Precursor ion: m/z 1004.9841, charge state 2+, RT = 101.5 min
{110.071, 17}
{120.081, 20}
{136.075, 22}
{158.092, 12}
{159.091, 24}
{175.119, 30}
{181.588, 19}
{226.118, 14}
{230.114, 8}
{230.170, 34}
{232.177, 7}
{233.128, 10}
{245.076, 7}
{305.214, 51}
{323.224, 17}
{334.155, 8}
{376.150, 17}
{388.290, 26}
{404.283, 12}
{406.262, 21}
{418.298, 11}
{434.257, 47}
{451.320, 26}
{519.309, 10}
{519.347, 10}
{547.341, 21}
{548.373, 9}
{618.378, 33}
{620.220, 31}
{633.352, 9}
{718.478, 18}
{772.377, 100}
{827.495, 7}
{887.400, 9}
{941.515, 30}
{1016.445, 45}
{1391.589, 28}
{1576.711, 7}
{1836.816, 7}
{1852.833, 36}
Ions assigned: 175.12 y1, 772.38 y5, 887.40 y6, 1016.45 y7, 1391.59 y10, 434.26 b1, 547.34 b2, 618.38 b3, 158.09 y1-NH3, 406.26 a1, 519.35 a2, 245.08 int. DE, 334.16 int. WF, 376.15 int. PYD, 620.22 int. PYDEN(deam), 120.08 F immonium, 136.08 Y immonium, 159.09 W immonium, 305.21 intact tag
Possible peptides:
  (tmtpro)-ELAPYDEN(deam)WFYTR, 99%
Chemical formula: C88[13C]7H130N18[15N]2O28 | Share of listed intensity explained: 62% | From protein: Small ribosomal subunit protein eS19 (Rps19, Q9CZX8) | Measured neutral mass: 2007.954 Da

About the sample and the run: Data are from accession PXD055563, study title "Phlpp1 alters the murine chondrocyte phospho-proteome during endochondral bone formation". Organism: Mus musculus. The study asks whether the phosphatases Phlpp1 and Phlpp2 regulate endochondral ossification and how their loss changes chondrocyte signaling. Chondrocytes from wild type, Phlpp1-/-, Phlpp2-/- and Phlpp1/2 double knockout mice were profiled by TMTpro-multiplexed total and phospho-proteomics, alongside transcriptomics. The sample: material: chondrocytes; extract: total protein (unenriched); fraction: 07. Enzyme used for proteolysis: trypsin. What were the spectra measured on? Orbitrap Fusion Lumos.